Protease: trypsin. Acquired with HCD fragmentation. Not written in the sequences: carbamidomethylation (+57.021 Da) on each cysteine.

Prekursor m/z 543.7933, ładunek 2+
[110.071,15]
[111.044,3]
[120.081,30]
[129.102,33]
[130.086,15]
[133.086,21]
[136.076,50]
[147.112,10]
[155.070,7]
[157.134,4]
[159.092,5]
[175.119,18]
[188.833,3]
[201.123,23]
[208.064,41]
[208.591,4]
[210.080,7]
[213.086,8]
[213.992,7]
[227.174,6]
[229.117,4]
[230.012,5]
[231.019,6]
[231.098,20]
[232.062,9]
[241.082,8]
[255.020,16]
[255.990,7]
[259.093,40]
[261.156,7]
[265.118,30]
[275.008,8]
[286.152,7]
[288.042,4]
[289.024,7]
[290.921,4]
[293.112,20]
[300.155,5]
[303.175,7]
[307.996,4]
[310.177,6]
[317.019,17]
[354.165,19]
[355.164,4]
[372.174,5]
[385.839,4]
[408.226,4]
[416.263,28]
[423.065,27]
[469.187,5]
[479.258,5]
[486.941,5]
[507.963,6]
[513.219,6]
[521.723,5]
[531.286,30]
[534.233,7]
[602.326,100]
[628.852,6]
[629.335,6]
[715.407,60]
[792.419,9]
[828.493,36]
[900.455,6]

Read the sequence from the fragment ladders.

Since the precursor at m/z 543.7933 has charge 2+, its neutral mass is 1085.572 Da.

From a start of water plus a proton (19.018), the y ions read from the C-terminal end:
y1 175.119: +156.101 = R
y2 303.175: +128.056 = Q
y3 416.263: +113.088 = L/I
y4 531.286: +115.023 = D
y5 602.326: +71.040 = A
y6 715.407: +113.081 = L/I
y7 828.493: +113.086 = L/I
From the last y ion to the intact peptide (MH+): 258.09 = tentatively E + E

b series, read from the N-terminus, beginning at a proton (1.007):
b2 259.093: +258.086 = tentatively E + E
b3 372.174: +113.081 = L/I

That gives [258.086]LLADLQR; these steps do not settle the rest. L is written for L/I.

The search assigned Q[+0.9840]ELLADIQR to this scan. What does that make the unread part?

- Q[+0.9840]E: calculated 258.085, observed 258.086
Total: 1085.572 Da calculated, 1085.572 Da from the precursor.

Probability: 0.99
Labelled peaks:
  175.119 y1
  201.123 internal DI-CO
  227.174 internal LL
  229.117 internal DI
  231.098 a2
  241.082 b2-H2O
  259.093 b2
  286.152 y2-NH3
  300.155 internal LAD
  303.175 y2
  354.165 b3-H2O
  372.174 b3
  416.263 y3
  531.286 y4
  602.326 y5
  715.407 y6
  828.493 y7